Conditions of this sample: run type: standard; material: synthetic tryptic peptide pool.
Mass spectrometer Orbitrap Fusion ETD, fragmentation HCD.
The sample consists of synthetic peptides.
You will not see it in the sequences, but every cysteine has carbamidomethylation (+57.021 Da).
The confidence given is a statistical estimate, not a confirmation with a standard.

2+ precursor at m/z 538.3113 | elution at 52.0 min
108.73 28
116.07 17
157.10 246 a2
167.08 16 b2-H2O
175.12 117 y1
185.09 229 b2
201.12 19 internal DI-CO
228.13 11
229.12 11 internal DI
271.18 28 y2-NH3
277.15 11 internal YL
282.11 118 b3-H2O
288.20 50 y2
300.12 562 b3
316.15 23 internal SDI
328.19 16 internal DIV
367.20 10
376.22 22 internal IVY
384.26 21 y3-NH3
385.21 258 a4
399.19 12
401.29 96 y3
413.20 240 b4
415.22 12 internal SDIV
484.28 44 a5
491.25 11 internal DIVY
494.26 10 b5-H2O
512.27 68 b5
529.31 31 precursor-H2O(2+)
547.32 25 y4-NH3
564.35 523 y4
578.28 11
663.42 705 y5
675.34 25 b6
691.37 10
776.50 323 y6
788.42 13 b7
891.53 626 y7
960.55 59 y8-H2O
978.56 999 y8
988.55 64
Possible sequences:
- PSDIVYLIR (confidence 99%)
Modifications: none
Monoisotopic mass: 1074.6073 Da
Mass error: +0.7 ppm
Matched intensity: 97%
Bond coverage: 8 of 8
Neutral mass: 1074.608 Da
Peptide ends: one end was not made by the enzyme